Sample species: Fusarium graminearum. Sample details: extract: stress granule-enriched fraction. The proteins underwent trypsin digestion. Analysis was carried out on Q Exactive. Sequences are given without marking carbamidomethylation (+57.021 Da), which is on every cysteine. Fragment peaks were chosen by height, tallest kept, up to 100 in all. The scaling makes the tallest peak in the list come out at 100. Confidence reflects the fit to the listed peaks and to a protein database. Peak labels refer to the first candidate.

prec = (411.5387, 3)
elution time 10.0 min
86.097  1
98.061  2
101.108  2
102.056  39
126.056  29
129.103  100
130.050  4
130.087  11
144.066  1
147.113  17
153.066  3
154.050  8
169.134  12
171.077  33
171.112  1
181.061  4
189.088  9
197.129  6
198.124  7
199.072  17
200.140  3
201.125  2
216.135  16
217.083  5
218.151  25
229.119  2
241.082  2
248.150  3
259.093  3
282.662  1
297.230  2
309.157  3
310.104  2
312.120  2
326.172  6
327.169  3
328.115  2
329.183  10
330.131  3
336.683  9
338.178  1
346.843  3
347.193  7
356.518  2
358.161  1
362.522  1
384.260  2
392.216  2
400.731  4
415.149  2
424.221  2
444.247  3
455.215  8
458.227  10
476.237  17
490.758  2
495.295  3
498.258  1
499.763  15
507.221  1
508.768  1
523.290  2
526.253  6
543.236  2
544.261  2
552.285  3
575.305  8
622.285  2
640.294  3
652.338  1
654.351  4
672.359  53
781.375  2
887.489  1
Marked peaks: 147.11 (y1) | 218.15 (y2) | 347.19 (y3) | 476.24 (y4) | 575.31 (y5) | 672.36 (y6) | 336.68 (y6^2+) | 400.73 (y7^2+) | 887.49 (y8) | 444.25 (y8^2+) | 508.77 (y9^2+) | 552.29 (y10^2+) | 217.08 (b2) | 129.10 (y1-H2O) | 130.09 (y1-NH3) | 200.14 (y2-H2O) | 201.13 (y2-NH3) | 329.18 (y3-H2O) | 458.23 (y4-H2O) | 654.35 (y6-H2O) | 392.22 (y7-NH3^2+) | 499.76 (y9-H2O^2+) | 199.07 (b2-H2O) | 328.12 (b3-H2O) | 415.15 (b4-H2O) | 640.29 (b6-H2O) | 102.06 (a1) | 189.09 (a2) | 169.13 (internal PV-CO) | 197.13 (internal PV) | 198.12 (internal SK-H2O) | 216.14 (internal SK) | 229.12 (internal VE) | 241.08 (internal EE-H2O) | 259.09 (internal EE) | 312.12 (internal EEA-H2O) | 326.17 (internal PVE) | 330.13 (internal EEA) | 358.16 (internal VEE) | 455.22 (internal PVEE) | 526.25 (internal PVEEA) | 101.11 (immonium K)
Proposed sequence: ESESKPVEEAK, high
PTMs: none
Chemical formula: C51H85N13O22
Monoisotopic mass: 1231.5932 Da
Mass error: +0.9 ppm
Share of listed intensity explained: 78%
Cleavages seen: 10 of 10
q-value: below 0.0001
Residues whose order the peaks leave open: none